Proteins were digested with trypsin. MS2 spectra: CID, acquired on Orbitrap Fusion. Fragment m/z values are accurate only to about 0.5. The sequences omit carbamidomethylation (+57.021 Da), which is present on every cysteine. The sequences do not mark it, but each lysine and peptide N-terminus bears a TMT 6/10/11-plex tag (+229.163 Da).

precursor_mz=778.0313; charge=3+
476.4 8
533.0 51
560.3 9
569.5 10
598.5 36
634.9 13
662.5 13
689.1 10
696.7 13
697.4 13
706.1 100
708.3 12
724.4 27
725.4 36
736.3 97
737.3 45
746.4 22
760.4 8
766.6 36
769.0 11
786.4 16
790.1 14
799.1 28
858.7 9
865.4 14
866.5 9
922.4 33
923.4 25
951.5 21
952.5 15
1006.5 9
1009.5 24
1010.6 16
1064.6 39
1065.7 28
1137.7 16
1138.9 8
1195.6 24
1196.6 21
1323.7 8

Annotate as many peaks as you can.
736.3 = y6, 865.4 = y7 +E, 922.4 = y8 +G, 1009.5 = y9 +S, 569.5 = y10++ +Q, 634.9 = y11++ +M, 708.3 = b3 +EWY, 951.5 = b5 +DQ, 476.4 = b5++, 1064.6 = b6 +L, 533.0 = b6++, 1195.6 = b7 +M, 598.5 = b7++, 1323.7 = b8 +Q, 662.5 = b8++, 706.1 = b9++ +S, 799.1 = b11++ +GE, 560.3 = y10-H2O++, 746.4 = y13-H2O++, 725.4 = b10-H2O++, 790.1 = b11-H2O++, 737.3 = y6 isotope, 866.5 = y7 isotope, 952.5 = b5 isotope, 1010.6 = y9 isotope, 1065.7 = b6 isotope, 1196.6 = b7 isotope

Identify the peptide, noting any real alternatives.
1) EWYDQLMQSGEPTSFER - 99%